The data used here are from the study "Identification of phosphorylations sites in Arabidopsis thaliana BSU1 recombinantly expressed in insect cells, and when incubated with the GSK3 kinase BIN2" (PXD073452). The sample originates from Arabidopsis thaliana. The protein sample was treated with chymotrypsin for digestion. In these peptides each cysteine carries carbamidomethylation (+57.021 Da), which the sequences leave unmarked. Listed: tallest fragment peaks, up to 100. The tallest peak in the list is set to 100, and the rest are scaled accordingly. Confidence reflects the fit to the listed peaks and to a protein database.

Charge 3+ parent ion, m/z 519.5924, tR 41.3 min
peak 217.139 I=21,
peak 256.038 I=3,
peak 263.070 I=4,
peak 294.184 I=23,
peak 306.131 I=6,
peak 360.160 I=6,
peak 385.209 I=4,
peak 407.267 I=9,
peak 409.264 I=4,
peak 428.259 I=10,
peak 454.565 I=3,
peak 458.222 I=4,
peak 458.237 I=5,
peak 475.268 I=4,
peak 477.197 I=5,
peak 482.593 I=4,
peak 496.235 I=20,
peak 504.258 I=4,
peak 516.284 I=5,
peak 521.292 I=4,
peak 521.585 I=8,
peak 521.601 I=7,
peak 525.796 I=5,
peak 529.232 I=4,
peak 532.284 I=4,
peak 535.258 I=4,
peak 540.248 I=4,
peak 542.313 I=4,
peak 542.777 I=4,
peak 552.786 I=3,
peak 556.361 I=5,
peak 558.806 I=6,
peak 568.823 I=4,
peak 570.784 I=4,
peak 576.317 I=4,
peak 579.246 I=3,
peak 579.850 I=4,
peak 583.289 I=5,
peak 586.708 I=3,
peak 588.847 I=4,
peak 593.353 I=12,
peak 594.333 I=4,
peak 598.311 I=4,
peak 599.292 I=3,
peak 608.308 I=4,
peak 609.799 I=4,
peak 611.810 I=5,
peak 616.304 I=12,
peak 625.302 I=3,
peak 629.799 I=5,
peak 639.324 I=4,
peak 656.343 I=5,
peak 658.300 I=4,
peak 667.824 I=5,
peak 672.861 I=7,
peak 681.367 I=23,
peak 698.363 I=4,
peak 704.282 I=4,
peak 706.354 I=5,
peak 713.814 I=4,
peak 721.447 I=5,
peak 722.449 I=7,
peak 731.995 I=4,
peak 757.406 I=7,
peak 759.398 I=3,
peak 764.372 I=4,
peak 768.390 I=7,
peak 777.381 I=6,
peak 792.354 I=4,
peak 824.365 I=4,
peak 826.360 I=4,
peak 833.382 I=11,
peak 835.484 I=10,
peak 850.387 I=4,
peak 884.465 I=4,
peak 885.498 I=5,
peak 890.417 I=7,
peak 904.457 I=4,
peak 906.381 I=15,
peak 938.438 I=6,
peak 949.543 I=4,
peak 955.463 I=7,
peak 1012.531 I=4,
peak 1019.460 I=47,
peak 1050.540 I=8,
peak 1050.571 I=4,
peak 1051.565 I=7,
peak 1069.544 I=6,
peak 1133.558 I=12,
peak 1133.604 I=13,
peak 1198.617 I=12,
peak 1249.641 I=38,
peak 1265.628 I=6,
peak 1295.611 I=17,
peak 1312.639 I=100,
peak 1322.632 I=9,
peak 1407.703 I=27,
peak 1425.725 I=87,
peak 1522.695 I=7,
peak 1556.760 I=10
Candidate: MLDM[+15.9949]TNNKWIKF (confident)
Modifications: oxidation on M4; Elemental formula: C70H109N17O19S2; Calculated mass: 1555.7527 Da; Precursor error: +1.7 ppm; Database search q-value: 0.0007; Precursor neutral mass: 1555.755 Da
Identified fragments: a2+ (217.139); y2+ (294.184); b3+ (360.160); y3+ (407.267); TNNK internal (458.237); y7++ (475.268); y8++ (525.796); NKWI internal (542.313); KWIK internal (556.361); y4-NH3+ (576.317); y4+ (593.353); b6-H2O+ (704.282); y5+ (721.447); y6+ (835.484); y7+ (949.543); y8+ (1050.571); y10-NH3+ (1295.611); y10+ (1312.639); y11-H2O+ (1407.703); y11+ (1425.725); prec+ (1556.760)